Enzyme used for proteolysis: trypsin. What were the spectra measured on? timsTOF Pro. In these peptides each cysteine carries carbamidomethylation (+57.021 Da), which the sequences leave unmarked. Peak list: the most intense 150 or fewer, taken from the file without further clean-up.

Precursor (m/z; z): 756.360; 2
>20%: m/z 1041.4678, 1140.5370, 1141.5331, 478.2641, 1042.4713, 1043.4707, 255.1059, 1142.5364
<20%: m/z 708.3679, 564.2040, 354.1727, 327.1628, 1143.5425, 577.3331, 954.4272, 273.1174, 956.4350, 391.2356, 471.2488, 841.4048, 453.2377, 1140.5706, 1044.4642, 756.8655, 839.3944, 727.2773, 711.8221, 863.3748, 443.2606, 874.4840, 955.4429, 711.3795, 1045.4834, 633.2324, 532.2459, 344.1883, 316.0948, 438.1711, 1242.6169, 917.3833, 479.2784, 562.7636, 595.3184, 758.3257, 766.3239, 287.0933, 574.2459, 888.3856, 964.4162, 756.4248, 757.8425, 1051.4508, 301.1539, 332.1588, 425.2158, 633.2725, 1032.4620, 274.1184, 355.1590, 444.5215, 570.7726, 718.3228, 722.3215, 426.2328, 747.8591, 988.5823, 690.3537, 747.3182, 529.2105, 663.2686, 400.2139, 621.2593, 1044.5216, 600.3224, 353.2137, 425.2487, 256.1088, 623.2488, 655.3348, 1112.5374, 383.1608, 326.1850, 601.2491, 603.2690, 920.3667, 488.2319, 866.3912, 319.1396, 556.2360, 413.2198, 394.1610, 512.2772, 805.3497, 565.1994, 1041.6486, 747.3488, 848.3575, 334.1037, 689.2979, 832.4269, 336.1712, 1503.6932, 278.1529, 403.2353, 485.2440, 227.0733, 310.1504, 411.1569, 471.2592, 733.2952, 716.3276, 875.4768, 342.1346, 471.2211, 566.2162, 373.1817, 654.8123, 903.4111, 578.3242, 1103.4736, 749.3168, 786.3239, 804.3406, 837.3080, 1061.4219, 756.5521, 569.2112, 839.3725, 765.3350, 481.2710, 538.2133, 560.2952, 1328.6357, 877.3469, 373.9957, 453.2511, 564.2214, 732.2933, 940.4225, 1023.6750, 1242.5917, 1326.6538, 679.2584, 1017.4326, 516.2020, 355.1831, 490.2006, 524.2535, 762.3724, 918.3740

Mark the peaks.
{"278.1529": "y2", "391.2356": "y3", "478.2641": "y4", "577.3331": "y5", "708.3679": "y6", "954.4272": "y8", "1041.4678": "y9", "1140.5370": "y10", "570.7726": "y10^2", "1326.6538": "y12", "273.1174": "b3", "471.2592": "b5", "804.3406": "b8", "690.3537": "y6-H2O", "654.8123": "y12-H2O^2", "255.1059": "b3-H2O", "354.1727": "b4-H2O", "355.1590": "b4-NH3", "453.2377": "b5-H2O", "786.3239": "b8-H2O", "917.3833": "b9-H2O", "918.3740": "b9-NH3", "1017.4326": "b10-NH3", "1103.4736": "b11-H2O", "443.2606": "a5", "747.3488": "precursor-H2O^2", "747.8591": "precursor-NH3^2", "316.0948": "internal SDM-H2O", "332.1588": "internal SIM", "334.1037": "internal SDM", "400.2139": "internal NSVV", "256.1088": "b3-H2O isotope", "274.1184": "b3 isotope", "1042.4713": "y9 isotope", "1043.4707": "y9 2nd isotope", "1141.5331": "y10 isotope", "1142.5364": "y10 2nd isotope", "1143.5425": "y10 3rd isotope"}

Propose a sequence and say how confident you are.
ANSVVSDMMVSIMK
Est. probability: 99%
Close rivals: none in contention

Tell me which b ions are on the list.
b3, b5 and b8.

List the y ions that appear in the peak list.
y2, y3, y4, y5, y6, y8, y9, y10 and y12.

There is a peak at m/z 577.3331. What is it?
Ion: y5. m/z: 577.3331. Corresponds to the last 5 residues (VSIMK), charge 1+.

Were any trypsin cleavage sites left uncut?
Zero.